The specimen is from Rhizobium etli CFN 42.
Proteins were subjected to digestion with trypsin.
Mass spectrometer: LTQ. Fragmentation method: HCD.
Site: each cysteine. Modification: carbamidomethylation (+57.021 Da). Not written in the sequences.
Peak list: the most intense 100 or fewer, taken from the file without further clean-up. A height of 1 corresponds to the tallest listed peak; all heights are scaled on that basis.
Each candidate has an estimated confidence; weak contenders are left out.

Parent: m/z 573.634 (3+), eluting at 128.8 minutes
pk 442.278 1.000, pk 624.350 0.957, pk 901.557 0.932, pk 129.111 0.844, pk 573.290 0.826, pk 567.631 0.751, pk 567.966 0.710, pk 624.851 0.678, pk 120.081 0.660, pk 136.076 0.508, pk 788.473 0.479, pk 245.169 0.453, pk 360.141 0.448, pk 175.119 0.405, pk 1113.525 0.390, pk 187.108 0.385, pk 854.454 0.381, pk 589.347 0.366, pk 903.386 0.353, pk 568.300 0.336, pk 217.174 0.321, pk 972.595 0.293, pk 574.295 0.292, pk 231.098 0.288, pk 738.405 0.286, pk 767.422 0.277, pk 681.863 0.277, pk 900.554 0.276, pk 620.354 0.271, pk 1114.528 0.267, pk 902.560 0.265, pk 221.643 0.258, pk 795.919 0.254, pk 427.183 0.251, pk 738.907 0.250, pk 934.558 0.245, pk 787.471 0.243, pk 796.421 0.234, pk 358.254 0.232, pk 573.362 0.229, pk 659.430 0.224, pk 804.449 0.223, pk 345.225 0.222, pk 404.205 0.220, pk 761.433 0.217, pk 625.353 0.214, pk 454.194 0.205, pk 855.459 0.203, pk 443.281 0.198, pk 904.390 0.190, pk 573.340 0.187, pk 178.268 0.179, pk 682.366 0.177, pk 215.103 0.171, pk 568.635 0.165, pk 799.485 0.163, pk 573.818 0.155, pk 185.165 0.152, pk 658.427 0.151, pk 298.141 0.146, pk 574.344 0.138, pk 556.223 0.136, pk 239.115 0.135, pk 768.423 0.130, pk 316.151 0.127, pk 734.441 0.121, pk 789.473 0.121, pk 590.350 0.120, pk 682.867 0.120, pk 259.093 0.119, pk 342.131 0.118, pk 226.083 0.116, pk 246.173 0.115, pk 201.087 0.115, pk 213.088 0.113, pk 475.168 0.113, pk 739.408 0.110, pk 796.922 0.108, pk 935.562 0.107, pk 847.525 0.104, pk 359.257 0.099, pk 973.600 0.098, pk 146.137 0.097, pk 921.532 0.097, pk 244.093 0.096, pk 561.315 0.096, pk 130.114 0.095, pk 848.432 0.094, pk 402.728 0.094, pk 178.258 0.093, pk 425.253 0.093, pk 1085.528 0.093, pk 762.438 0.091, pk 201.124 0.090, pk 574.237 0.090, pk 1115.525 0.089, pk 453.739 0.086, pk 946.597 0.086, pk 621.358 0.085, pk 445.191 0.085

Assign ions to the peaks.
175.119 → y1
345.225 → y3
442.278 → y4
221.643 → y4 2+
589.347 → y5
799.485 → y7
624.350 → y10 2+
681.863 → y11 2+
738.405 → y12 2+
795.919 → y13 2+
244.093 → b2
425.253 → y4-NH3
226.083 → b2-H2O
454.194 → b4-H2O
903.386 → b7-NH3
1113.525 → b9-NH3
567.631 → p-H2O 3+
120.081 → Imm-F
136.076 → Imm-Y
443.281 → y4 isotope
567.966 → p-H2O 3+ isotope
568.300 → p-H2O 3+ 2nd isotope
568.635 → p-H2O 3+ 3rd isotope
590.350 → y5 isotope
624.851 → y10 2+ isotope
625.353 → y10 2+ 2nd isotope
682.366 → y11 2+ isotope
682.867 → y11 2+ 2nd isotope
738.907 → y12 2+ isotope
739.408 → y12 2+ 2nd isotope
796.421 → y13 2+ isotope
796.922 → y13 2+ 2nd isotope
904.390 → b7-NH3 isotope
1114.528 → b9-NH3 isotope
1115.525 → b9-NH3 2nd isotope

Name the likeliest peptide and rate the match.
QDLDYREPLFPGIR
ID confidence: firm

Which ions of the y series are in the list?
y1, y3, y4, y5, y7, y10, y11, y12 and y13.